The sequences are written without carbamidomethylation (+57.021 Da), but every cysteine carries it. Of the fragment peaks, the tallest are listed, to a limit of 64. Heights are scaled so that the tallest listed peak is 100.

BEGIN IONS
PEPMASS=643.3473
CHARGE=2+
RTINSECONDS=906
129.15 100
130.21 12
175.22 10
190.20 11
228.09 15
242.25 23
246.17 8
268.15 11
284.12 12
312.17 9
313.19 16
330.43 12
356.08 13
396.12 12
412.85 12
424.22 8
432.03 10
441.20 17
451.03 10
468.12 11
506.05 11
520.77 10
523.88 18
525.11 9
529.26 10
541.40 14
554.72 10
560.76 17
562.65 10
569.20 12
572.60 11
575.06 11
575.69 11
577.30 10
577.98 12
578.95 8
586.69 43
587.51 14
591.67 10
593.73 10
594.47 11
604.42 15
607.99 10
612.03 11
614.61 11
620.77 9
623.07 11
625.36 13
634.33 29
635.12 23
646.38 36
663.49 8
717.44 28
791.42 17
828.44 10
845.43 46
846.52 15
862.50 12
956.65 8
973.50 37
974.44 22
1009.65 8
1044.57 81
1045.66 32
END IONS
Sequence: IKAQQAAEEAAR
Est. probability: 0.50
Other candidates: LKAQQAAEEAAR 0.50
Peak labels, assuming the first:
y1	175.22
b2	242.25
y2	246.17
b3	313.19
b4-NH3	424.22
b4	441.20
a5	541.40
y11++	586.69
p-H2O++	634.33
y6	646.38
y7	717.44
y8-NH3	828.44
y8	845.43
y8 iso1	846.52
y9	973.50
y9 iso1	974.44
y10	1044.57
y10 iso1	1045.66

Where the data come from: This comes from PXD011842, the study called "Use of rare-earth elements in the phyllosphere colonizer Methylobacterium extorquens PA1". Source organism: Methylorubrum extorquens PA1. Recorded for this sample: strain: PA1; material: bacterial cells. Digestion protease: trypsin. Instrument = Orbitrap Fusion; fragmentation = HCD. MS2 resolution: low (0.5 m/z tolerance).